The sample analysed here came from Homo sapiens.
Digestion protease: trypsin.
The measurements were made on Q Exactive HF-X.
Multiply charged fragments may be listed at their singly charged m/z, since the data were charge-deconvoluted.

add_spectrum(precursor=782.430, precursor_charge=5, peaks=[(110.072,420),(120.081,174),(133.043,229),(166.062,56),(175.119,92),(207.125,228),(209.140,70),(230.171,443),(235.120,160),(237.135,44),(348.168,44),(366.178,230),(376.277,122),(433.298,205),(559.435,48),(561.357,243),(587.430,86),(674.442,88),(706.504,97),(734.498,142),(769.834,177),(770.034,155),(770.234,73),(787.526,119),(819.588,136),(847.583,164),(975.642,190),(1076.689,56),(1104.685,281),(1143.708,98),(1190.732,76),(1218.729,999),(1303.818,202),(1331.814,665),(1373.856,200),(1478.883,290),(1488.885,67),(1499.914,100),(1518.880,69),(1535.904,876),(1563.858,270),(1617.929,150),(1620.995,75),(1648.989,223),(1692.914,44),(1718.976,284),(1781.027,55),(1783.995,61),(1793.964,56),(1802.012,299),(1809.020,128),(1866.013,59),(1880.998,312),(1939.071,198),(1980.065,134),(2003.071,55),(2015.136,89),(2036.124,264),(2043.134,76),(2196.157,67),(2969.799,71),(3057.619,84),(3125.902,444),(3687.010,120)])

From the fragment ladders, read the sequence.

Charge 5+ and m/z 782.430 put the neutral mass of the precursor at 3907.114 Da.

With water plus a proton (19.018) as the starting point, the y ladder from the C-terminus reads:
y1 376.277: +357.259 = K(+229.16)
y2 433.298: +57.021 = G
y3 561.357: +128.059 = Q
y4 674.442: +113.085 = L/I
y5 787.526: +113.084 = L/I
y ion 1373.856: +586.330 = a gap that this step does not resolve
y ion 1488.885: +115.029 = D
y ion 1617.929: +129.044 = E
y ion 1718.976: +101.047 = T
y ion 1866.013: +147.037 = M(+15.99)
y ion 2003.071: +137.058 = H
How far from the last y ion to MH+? 1905.05 = a gap that this step does not resolve

With a proton (1.007) as the starting point, the b ladder from the N-terminus reads:
b1 587.430: +586.423 = K(+229.16) with the terminal +229.16
b2 734.498: +147.068 = F
b3 847.583: +113.085 = L/I
b4 975.642: +128.059 = Q
b5 1104.685: +129.043 = E
b6 1218.729: +114.044 = N
b7 1331.814: +113.085 = L/I
b8 1478.883: +147.069 = F
b9 1535.904: +57.021 = G
b10 1648.989: +113.085 = L/I
b11 1809.020: +160.031 = C(+57.02)
b13 2043.134: +234.114 = a gap, perhaps A + Y, or F + S, or H + P

Given the precursor mass, the b ion at 1809.020 and the y ion at 2003.071 break bonds that are 97.04 apart: P

Partial sequence: (tmt)-K(tmt)FLQENLFGLC(cam)PHM(ox)TED[586.330 Da]LLQGK(tmt). Any L could be I.

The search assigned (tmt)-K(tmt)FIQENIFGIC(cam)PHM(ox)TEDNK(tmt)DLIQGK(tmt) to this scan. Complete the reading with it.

586.330 Da is NK(tmt)D, whose residues add up to 586.328.
Whole peptide: calculated 3907.115 Da, measured 3907.114.

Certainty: very high, 99%
What each peak is:
m/z 110.072: immonium H
m/z 120.081: immonium F
m/z 133.043: immonium C(cam)
m/z 207.125: int PH-CO
m/z 230.171: cleaved tag
m/z 235.120: int PH
m/z 376.277: y1
m/z 433.298: y2
m/z 559.435: a1
m/z 561.357: y3
m/z 587.430: b1
m/z 674.442: y4
m/z 706.504: a2
m/z 734.498: b2
m/z 787.526: y5
m/z 819.588: a3
m/z 847.583: b3
m/z 975.642: b4
m/z 1076.689: a5
m/z 1104.685: b5
m/z 1190.732: a6
m/z 1218.729: b6
m/z 1303.818: a7
m/z 1331.814: b7
m/z 1373.856: y8
m/z 1478.883: b8
m/z 1488.885: y9
m/z 1518.880: b9-NH3
m/z 1535.904: b9
m/z 1617.929: y10
m/z 1620.995: a10
m/z 1648.989: b10
m/z 1718.976: y11
m/z 1781.027: a11
m/z 1802.012: y12-CH4SO
m/z 1809.020: b11
m/z 1866.013: y12
m/z 1939.071: y13-CH4SO
m/z 2003.071: y13
m/z 2015.136: a13
m/z 2036.124: y14-CH4SO
m/z 2043.134: b13
m/z 2196.157: y15-CH4SO
m/z 3057.619: b20-CH4SO